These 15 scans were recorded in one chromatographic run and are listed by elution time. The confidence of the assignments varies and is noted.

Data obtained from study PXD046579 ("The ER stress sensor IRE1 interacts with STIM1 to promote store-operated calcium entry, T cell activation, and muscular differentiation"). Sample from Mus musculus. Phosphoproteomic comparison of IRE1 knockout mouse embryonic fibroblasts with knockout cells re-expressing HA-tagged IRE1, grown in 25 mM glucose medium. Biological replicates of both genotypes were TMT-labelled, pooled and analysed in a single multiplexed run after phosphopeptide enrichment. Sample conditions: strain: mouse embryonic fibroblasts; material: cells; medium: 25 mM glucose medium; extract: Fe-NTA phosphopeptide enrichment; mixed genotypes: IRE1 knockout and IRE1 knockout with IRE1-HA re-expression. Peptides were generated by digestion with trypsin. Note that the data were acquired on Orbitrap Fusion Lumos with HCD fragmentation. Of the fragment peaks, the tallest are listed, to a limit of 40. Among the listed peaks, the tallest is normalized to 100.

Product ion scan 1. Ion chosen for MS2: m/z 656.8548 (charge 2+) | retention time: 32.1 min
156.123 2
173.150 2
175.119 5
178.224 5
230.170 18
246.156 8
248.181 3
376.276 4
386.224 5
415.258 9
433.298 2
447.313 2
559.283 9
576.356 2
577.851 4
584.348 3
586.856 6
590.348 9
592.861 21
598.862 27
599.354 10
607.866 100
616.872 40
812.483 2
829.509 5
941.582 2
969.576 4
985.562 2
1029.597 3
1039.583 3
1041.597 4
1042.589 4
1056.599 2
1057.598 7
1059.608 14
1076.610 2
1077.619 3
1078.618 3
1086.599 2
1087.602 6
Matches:
#1 (tmt)-SS(ph)PREAK(tmt) [85%]
#2 (tmt)-S(ph)SPREAK(tmt) [15%]
Ion assignments under the best match:
  230.170 cleaved tag
  376.276 y1
  386.224 b2-H3PO4
  415.258 y5(2+)
  447.313 y2
  576.356 y3
  607.866 parent-H3PO4(2+)
  812.483 y5-NH3
  829.509 y5

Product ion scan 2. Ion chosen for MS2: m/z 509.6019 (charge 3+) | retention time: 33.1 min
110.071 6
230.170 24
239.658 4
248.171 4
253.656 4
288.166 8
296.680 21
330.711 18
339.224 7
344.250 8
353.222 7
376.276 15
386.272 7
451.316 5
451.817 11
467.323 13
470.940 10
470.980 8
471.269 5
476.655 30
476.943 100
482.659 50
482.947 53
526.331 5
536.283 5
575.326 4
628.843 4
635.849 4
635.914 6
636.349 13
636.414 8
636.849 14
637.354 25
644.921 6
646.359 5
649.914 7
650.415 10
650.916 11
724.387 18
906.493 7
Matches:
#1 (tmt)-RHS(ph)LSC(cam)TK(tmt) [99%]
Ion assignments:
  110.071 immonium H
  230.170 cleaved tag
  253.656 b2-NH3(2+)
  296.680 b3-H3PO4(2+)
  353.222 b4-H3PO4(2+)
  376.276 y1
  386.272 b1
  476.943 parent-H3PO4(3+)
  637.354 y3
  724.387 y4
  906.493 y6-H3PO4

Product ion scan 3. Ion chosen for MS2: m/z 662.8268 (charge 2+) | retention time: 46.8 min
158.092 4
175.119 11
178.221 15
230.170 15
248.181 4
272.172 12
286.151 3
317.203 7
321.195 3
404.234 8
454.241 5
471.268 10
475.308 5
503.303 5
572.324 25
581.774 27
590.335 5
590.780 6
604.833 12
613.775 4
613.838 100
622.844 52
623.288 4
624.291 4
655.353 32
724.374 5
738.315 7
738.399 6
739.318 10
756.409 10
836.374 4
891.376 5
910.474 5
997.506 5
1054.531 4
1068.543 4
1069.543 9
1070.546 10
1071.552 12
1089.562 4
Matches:
#1 (tmt)-SSVS(ph)PSPAAGR [95%]
Ion assignments:
  158.092 y1-NH3
  175.119 y1
  230.170 cleaved tag
  286.151 y3-NH3
  317.203 b1
  404.234 b2
  454.241 y5-NH3
  471.268 y5
  475.308 a3
  503.303 b3
  572.324 b4-H3PO4
  613.838 parent-H3PO4(2+)
  655.353 y7
  724.374 y8-H3PO4
  756.409 b6-H3PO4
  836.374 b6-H2O
  910.474 y10-H3PO4

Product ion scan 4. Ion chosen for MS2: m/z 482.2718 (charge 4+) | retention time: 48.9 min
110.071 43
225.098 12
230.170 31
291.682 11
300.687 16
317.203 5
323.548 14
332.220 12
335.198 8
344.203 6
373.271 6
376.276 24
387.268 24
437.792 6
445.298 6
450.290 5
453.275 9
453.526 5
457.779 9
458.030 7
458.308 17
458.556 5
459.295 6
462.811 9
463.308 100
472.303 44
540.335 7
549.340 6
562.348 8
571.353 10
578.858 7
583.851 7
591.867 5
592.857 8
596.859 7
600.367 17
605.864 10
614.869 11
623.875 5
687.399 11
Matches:
#1 (tmt)-SVK(tmt)TS(ph)PTSHSK(tmt) [95%]
Ion assignments:
  110.071 immonium H
  225.098 internal-SH
  230.170 cleaved tag
  291.682 y3-H2O(2+)
  300.687 y3(2+)
  317.203 b1
  335.198 y4-H2O(2+)
  344.203 y4(2+)
  376.276 y1
  387.268 b3(2+)
  437.792 b4(2+)
  445.298 y2-H2O
  457.779 parent-H3PO4(4+)
  458.030 parent-H3PO4(4+) 13C
  463.308 y2
  472.303 b5-H3PO4(2+)
  571.353 b7-H3PO4(2+)
  600.367 y3
  614.869 b8-H3PO4(2+)
  687.399 y4

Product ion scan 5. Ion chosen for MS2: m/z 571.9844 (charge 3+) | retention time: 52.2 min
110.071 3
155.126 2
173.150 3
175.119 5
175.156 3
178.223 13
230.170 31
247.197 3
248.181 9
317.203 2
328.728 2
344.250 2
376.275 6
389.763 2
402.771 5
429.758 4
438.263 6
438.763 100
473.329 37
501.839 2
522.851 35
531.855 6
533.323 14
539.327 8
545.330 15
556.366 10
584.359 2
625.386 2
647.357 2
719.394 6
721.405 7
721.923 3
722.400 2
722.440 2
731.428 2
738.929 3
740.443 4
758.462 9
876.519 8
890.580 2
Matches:
#1 (tmt)-SK(tmt)SDPST(ph)PK(tmt) [85%]
#2 (tmt)-SK(tmt)SDPS(ph)TPK(tmt) [10%]
Ion assignments under the best match:
  230.170 cleaved tag
  317.203 b1
  328.728 b2-H2O(2+)
  376.275 y1
  429.758 b4-H2O(2+)
  438.763 b4(2+)
  473.329 y2
  539.327 parent-H3PO4(3+)
  556.366 y3-H3PO4
  876.519 b4

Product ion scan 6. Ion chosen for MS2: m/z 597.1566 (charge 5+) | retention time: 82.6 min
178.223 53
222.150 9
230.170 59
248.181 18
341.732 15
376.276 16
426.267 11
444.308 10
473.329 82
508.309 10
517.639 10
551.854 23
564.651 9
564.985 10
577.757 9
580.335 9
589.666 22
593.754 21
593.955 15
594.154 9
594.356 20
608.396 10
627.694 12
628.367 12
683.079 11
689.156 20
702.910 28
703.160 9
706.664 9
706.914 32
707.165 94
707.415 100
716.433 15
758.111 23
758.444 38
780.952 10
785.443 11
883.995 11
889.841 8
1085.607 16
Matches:
#1 (tmt)-GRPAVPEK(tmt)QESELSQGK(tmt)PK(tmt) [99%]
Ion assignments:
  222.150 b2(2+)
  230.170 cleaved tag
  376.276 y1
  426.267 b2-NH3
  444.308 y4(2+)
  473.329 y2
  517.639 b10(3+)
  551.854 y6(2+)
  589.666 b12(3+)
  593.754 parent-NH3(5+)
  593.955 parent-NH3(5+) 13C
  594.154 parent-NH3(5+) 13C2
  594.356 b4-NH3
  608.396 y7(2+)
  716.433 y9(2+)
  758.111 y14(3+)
  758.444 y14(3+) 13C
  780.952 y10(2+)
  883.995 b12(2+)

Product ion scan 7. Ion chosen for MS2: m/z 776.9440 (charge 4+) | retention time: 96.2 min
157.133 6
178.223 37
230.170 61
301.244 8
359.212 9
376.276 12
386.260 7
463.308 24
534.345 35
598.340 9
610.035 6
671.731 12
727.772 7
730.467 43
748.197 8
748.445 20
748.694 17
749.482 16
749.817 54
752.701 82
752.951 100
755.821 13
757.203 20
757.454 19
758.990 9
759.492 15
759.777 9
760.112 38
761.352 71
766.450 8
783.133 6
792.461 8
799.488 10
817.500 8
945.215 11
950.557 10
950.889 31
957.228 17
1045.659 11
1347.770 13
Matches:
#1 (tmt)-ETGEDVRK(tmt)PK(tmt)PS(ph)PVSPVASK(tmt) [65%]
#2 (tmt)-ETGEDVRK(tmt)PK(tmt)PSPVS(ph)PVASK(tmt) [25%]
Ion assignments under the best match:
  230.170 cleaved tag
  359.212 b1
  376.276 y1
  463.308 y2
  534.345 y3
  610.035 b10(3+)
  730.467 y5
  761.352 b5
  799.488 y6-H2O
  817.500 y6

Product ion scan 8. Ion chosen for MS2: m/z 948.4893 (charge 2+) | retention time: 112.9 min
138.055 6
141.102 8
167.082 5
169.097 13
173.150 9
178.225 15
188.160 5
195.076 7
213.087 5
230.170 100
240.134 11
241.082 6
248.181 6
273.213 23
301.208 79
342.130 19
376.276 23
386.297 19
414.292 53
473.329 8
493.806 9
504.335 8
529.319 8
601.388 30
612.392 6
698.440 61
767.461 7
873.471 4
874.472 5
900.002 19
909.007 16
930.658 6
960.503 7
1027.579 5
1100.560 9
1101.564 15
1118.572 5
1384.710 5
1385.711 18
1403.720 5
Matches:
#1 (tmt)-ALPTC(cam)TSAS(ph)PPQK(tmt) [99%]
Ion assignments:
  230.170 cleaved tag
  273.213 a1
  301.208 b1
  376.276 y1
  386.297 a2
  414.292 b2
  504.335 y2
  601.388 y3
  612.392 b4
  698.440 y4
  767.461 y5-H3PO4
  873.471 b6
  874.472 b6 13C
  960.503 b7
  1100.560 b9-H3PO4
  1384.710 y11-H3PO4

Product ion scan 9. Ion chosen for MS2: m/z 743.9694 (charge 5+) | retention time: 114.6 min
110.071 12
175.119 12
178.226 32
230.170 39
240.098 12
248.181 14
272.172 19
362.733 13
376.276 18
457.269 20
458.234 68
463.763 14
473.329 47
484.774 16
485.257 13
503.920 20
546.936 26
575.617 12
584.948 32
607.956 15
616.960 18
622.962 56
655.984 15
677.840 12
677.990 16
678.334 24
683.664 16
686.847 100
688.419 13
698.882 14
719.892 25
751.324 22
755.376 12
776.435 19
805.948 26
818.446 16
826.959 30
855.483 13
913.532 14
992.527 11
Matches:
#1 (tmt)-TT(ph)PPESAPQNGPSPM(ox)AALMSVADTLGTAHSPK(tmt) [35%]
#2 (tmt)-TTPPES(ph)APQNGPSPMAALM(ox)SVADTLGTAHSPK(tmt) [10%]
#3 (tmt)-TTPPES(ph)APQNGPSPM(ox)AALMSVADTLGTAHSPK(tmt) [5%]
Ion assignments under the best match:
  110.071 immonium H
  230.170 cleaved tag
  272.172 y3-NH3(2+)
  376.276 y1
  463.763 y7(2+)
  473.329 y2
  992.527 b8-H3PO4

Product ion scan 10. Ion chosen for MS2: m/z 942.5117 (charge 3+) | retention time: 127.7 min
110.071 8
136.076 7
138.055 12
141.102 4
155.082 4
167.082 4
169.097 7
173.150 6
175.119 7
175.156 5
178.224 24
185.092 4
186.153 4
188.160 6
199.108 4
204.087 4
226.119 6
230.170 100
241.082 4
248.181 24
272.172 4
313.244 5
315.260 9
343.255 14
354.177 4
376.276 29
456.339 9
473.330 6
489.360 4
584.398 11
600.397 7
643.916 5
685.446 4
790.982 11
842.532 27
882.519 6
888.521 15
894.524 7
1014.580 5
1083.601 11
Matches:
#1 (tmt)-LLQTTNNS(ph)PM(ox)NSK(tmt)PQQIK(tmt) [90%]
#2 (tmt)-LLQTTNNSPM(ox)NS(ph)K(tmt)PQQIK(tmt) [5%]
Ion assignments under the best match:
  230.170 cleaved tag
  315.260 a1
  343.255 b1
  354.177 internal-PQQ
  376.276 y1
  456.339 b2
  489.360 y2
  584.398 b3
  600.397 y6(2+)
  643.916 y7(2+)
  685.446 b4
  842.532 y5
  882.519 b6-H2O
  1014.580 b7
  1083.601 b8-H3PO4

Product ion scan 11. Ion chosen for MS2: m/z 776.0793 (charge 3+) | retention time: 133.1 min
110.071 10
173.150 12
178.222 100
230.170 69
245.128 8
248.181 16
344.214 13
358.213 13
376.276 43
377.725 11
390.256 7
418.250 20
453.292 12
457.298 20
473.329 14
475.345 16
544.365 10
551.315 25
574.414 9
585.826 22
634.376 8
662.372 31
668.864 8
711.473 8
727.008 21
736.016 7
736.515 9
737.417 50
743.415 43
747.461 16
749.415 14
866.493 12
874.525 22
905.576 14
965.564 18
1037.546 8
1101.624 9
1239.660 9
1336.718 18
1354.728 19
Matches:
#1 (tmt)-STPFIVPSS(ph)PTEQGGRK(tmt) [90%]
Ion assignments:
  230.170 cleaved tag
  358.213 internal-PFI
  376.276 y1
  390.256 a2
  418.250 b2
  551.315 y8(2+)
  585.826 y9-H3PO4(2+)
  634.376 a4
  662.372 b4
  743.415 parent-H3PO4(3+)
  874.525 b6
  1101.624 y8
  1354.728 y11-H3PO4

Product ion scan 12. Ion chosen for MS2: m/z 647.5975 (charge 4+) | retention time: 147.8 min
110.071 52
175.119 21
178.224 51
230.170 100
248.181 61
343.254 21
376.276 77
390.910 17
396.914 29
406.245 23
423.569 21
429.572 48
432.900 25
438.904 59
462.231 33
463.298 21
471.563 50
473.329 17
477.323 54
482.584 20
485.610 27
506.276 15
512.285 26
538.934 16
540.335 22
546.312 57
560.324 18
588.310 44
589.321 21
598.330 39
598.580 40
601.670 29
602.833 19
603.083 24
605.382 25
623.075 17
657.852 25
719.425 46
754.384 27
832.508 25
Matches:
#1 (tmt)-IS(ph)SK(tmt)S(ph)PGHMVILNQTK(tmt) [45%]
#2 (tmt)-ISS(ph)K(tmt)S(ph)PGHMVILNQTK(tmt) [40%]
#3 (tmt)-IS(ph)S(ph)K(tmt)SPGHMVILNQTK(tmt) [15%]
Ion assignments under the best match:
  110.071 immonium H
  230.170 cleaved tag
  343.254 b1
  376.276 y1
  471.563 b8(3+)
  477.323 y2
  512.285 b5-H3PO4(2+)
  589.321 b7-H3PO4(2+)
  605.382 y3
  657.852 b8-H3PO4(2+)
  719.425 y4
  832.508 y5

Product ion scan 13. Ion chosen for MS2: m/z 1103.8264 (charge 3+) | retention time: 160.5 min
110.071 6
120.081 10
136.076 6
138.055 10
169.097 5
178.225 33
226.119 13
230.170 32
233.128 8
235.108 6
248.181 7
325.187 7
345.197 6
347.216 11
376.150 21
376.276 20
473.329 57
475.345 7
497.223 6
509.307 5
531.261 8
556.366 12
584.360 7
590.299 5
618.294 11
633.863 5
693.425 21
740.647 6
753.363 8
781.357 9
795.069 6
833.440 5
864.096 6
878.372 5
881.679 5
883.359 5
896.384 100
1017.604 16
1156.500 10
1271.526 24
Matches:
#1 (tmt)-DGESYDPYDFSEAETQMPQVHT(ph)PK(tmt) [99%]
Ion assignments:
  110.071 immonium H
  120.081 immonium F
  136.076 immonium Y
  226.119 internal-PQ
  230.170 cleaved tag
  235.108 internal-FS
  325.187 internal-PQV
  345.197 b1
  347.216 y4-H3PO4(2+)
  376.150 internal-YDP
  376.276 y1
  473.329 y2
  509.307 y7-H3PO4(2+)
  531.261 b3
  556.366 y3-H3PO4
  590.299 a4
  618.294 b4
  693.425 y4-H3PO4
  753.363 a5
  781.357 b5
  878.372 b6-H2O
  896.384 b6
  1017.604 y7-H3PO4
  1156.500 b8
  1271.526 b9

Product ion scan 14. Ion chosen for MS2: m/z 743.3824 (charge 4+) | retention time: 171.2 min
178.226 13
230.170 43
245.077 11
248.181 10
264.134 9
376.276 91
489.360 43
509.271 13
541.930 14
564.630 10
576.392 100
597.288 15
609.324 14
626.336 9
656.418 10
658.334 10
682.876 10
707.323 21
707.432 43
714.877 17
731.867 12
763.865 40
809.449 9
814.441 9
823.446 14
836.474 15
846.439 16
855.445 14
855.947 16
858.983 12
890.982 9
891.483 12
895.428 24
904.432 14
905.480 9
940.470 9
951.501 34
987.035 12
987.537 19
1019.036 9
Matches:
#1 (tmt)-RM(ox)S(ph)LEGREELPPSVLDEMSLK(tmt) [99%]
Ion assignments:
  230.170 cleaved tag
  245.077 internal-DE
  376.276 y1
  489.360 y2
  541.930 b11(3+)
  576.392 y3
  609.324 internal-PPSVLD
  658.334 b9-H3PO4(2+)
  707.323 b9(2+)
  707.432 y4
  714.877 b10-H3PO4(2+)
  763.865 b10(2+)
  836.474 y5
  855.445 b13-H3PO4(2+)
  855.947 b13-H3PO4(2+) 13C
  895.428 b13-H2O(2+)
  904.432 b13(2+)
  951.501 y6
  1019.036 b16-H3PO4(2+)

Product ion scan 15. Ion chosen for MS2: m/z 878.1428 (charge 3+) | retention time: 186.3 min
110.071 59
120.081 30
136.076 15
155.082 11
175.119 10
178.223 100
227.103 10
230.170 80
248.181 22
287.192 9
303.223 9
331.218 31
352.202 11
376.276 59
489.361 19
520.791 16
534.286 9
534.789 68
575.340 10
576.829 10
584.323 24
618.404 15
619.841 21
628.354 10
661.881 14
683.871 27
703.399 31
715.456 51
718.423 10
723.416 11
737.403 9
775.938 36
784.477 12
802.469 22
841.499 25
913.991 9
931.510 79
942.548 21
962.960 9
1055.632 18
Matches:
#1 (tmt)-TPFQVEHVAQLLTGS(ph)PELK(tmt) [99%]
Ion assignments:
  110.071 immonium H
  120.081 immonium F
  227.103 internal-PE
  230.170 cleaved tag
  303.223 a1
  331.218 b1
  376.276 y1
  489.361 y2
  534.789 b7(2+)
  575.340 b3
  584.323 b8(2+)
  618.404 y3
  619.841 b9(2+)
  683.871 b10(2+)
  703.399 b4
  715.456 y4
  784.477 y5-H3PO4
  802.469 b5
  841.499 y6-H3PO4
  931.510 b6
  942.548 y7-H3PO4
  1055.632 y8-H3PO4